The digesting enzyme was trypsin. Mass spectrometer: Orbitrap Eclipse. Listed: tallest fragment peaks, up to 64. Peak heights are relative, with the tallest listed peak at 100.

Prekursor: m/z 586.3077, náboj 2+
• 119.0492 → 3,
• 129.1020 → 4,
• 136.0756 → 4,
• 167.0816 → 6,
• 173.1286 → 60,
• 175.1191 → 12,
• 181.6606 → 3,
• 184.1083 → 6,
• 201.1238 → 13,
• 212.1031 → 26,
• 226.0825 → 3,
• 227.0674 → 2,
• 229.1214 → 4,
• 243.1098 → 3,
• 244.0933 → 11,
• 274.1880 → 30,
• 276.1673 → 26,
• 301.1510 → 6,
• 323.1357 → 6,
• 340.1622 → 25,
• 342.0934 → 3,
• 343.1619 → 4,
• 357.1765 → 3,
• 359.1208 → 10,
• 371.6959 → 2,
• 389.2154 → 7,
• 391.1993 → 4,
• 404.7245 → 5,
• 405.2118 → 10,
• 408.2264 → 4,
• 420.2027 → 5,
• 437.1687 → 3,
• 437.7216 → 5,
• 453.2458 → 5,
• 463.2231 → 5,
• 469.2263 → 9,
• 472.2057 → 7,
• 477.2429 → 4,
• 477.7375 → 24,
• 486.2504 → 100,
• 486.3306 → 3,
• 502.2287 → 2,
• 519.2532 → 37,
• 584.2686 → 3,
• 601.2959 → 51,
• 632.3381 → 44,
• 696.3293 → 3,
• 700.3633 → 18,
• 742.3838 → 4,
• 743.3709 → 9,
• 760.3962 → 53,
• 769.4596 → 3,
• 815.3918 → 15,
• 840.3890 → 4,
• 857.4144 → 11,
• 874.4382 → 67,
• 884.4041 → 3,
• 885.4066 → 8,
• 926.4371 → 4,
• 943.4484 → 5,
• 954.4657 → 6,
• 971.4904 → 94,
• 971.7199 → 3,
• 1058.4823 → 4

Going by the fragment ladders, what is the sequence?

The neutral mass of the precursor (m/z 586.3077, 2+) is 1170.601 Da.

The y series is read from the C-terminus and starts from water plus a proton (19.018):
y1 175.1191: +156.1013 = R
y2 276.1673: +101.0482 = T
y3 405.2118: +129.0445 = E
y4 519.2532: +114.0414 = N
y5 632.3381: +113.0849 = L/I
y6 760.3962: +128.0581 = Q
y7 874.4382: +114.0420 = N
y8 971.4904: +97.0522 = P
What remains between the final y ion and the whole peptide (MH+)? 200.12 = maybe L/I + S, or T + V; order not shown

Reading, N- to C-terminus: <200.12>PNQLNETR (unresolved stretches are given as masses). Each L may be isoleucine.

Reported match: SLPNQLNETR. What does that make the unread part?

SL accounts for the 200.12 gap (calc. 200.116).
The whole peptide comes to 1170.599 Da, against 1170.601 measured.

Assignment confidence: secure, 99%
Fragment assignments:
m/z 173.1286: a2+
m/z 175.1191: y1+
m/z 184.1083: internal-PN-CO
m/z 201.1238: b2+
m/z 212.1031: internal-PN
m/z 226.0825: internal-NE-H2O
m/z 243.1098: internal-NQ
m/z 244.0933: internal-NE
m/z 276.1673: y2+
m/z 340.1622: internal-PNQ
m/z 357.1765: internal-LNE
m/z 371.6959: y6-H2O++
m/z 405.2118: y3+
m/z 437.7216: y7++
m/z 453.2458: internal-LPNQ
m/z 477.2429: y8-H2O++
m/z 477.7375: y8-NH3++
m/z 486.2504: y8++
m/z 502.2287: y4-NH3+
m/z 519.2532: y4+
m/z 632.3381: y5+
m/z 696.3293: internal-PNQLNE
m/z 742.3838: y6-H2O+
m/z 743.3709: y6-NH3+
m/z 760.3962: y6+
m/z 857.4144: y7-NH3+
m/z 874.4382: y7+
m/z 954.4657: y8-NH3+
m/z 971.4904: y8+